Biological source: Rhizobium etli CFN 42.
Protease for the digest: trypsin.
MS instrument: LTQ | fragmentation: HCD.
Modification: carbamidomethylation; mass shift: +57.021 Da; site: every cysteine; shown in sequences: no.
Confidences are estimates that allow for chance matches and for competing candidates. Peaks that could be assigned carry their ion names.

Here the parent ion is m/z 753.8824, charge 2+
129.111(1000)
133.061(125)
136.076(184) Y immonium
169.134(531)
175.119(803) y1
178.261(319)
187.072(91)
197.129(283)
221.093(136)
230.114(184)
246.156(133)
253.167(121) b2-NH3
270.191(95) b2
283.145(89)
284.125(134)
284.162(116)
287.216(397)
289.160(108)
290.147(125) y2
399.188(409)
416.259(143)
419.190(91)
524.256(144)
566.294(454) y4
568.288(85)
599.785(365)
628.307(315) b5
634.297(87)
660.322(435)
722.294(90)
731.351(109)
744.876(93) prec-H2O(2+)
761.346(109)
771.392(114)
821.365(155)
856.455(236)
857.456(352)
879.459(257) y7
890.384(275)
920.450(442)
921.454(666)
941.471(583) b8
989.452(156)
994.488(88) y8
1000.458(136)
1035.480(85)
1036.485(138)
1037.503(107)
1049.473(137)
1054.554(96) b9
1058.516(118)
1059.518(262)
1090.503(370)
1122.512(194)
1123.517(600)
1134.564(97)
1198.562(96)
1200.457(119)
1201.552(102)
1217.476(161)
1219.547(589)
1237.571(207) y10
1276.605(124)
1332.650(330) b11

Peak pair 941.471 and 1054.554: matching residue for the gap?
The gap amounts to 113.083; the matching residue is leucine or isoleucine (L/I) at residue mass 113.084.

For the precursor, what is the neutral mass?
The m/z less the proton mass (1.00728), all multiplied by 2, is 1505.750 Da.

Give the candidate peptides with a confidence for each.
- LRNEDVVDLYDR	0.99
Likely co-fragmented peptide: GEPVSDPDSIVSM[Oxidation]R (2+, m/z 752.85): b2 187.07, b3 284.13, y8 920.45, y9 1035.48, y10 1122.51